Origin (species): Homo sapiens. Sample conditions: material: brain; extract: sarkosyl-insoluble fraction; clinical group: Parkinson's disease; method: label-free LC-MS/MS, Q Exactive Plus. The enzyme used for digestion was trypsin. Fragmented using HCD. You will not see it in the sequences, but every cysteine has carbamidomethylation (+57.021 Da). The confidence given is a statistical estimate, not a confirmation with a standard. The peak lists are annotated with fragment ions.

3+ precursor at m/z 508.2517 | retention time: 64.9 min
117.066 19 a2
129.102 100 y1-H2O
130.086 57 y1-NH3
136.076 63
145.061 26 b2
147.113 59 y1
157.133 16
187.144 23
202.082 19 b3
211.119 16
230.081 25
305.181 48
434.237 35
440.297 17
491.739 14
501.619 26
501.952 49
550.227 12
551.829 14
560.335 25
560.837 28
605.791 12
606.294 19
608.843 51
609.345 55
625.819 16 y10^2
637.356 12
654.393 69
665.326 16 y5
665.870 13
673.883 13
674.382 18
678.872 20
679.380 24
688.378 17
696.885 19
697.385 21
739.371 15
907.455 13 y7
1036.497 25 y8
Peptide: SGGATIEELTEKCK, very strong
Mods: only the fixed ones | Chemical formula: C62H107N17O25S | Precursor error: -0.8 ppm | Share of listed intensity explained: 31% | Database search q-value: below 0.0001 | Protein match: Protein SON (SON, P18583) | Position in protein: 2097-2110 | Protein's organism: Homo sapiens | Order taken from the database: S1-G2, T5-I6, E8-L9, T10-C13